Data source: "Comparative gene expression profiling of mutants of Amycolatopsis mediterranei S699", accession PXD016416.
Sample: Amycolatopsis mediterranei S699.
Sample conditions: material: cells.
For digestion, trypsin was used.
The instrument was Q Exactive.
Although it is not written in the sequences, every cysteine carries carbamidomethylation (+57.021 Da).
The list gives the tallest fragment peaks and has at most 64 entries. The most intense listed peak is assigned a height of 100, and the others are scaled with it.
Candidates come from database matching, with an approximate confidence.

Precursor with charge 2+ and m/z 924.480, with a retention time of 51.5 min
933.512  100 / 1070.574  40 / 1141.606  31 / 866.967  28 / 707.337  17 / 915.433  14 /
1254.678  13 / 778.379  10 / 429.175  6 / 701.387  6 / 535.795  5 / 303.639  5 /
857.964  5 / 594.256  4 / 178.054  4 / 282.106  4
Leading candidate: DPSFFLAHPTTIAAFGR
Conf.: 90%
Alternatives: none in contention
Modified residues: none | Measured neutral mass: 1846.945 Da | Stretches of unproven order: P2-F4, P9-R17
Explained peaks: 933.51 y9+; 1070.57 y10+; 535.80 y10++; 1141.61 y11+; 1254.68 y12+; 701.39 y13++; 866.97 y16++; 594.26 b5+; 707.34 b6+; 778.38 b7+; 915.43 b8+; 857.96 y16-H2O++; 282.11 b3-H2O+; 429.18 b4-H2O+